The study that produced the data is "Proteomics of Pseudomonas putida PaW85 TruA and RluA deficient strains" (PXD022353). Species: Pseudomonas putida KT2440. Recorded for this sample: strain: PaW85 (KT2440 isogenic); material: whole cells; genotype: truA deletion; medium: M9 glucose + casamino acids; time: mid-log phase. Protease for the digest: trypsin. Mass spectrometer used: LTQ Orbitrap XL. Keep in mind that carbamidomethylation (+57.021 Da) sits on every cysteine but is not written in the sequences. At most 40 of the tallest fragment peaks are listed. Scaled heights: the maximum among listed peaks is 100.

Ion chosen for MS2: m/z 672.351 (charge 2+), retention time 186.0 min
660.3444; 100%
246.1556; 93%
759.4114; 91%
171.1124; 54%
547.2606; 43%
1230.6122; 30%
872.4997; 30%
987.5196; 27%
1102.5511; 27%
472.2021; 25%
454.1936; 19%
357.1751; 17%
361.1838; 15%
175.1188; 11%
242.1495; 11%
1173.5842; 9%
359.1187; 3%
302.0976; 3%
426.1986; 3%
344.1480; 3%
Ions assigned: 175.1188 (y1) | 246.1556 (y2) | 361.1838 (y3) | 547.2606 (y4) | 660.3444 (y5) | 759.4114 (y6) | 872.4997 (y7) | 987.5196 (y8) | 1102.5511 (y9) | 1173.5842 (y10) | 1230.6122 (y11) | 171.1124 (b2) | 242.1495 (b3) | 357.1751 (b4) | 472.2021 (b5) | 454.1936 (b5-18) | 302.0976 (int. ADD) | 359.1187 (int. GADD)
Sequences that fit:
#1 LGADDLVIWDAR (confidence 0.99)
Mods: none
Share of listed intensity explained: 99%
Cleavages seen: 11 of 11
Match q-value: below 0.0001
Protein match: Sulfurtransferase (rhdA, Q88DC0)
Residues: 156-167
Precursor neutral mass: 1342.687 Da
Stretches of unproven order: none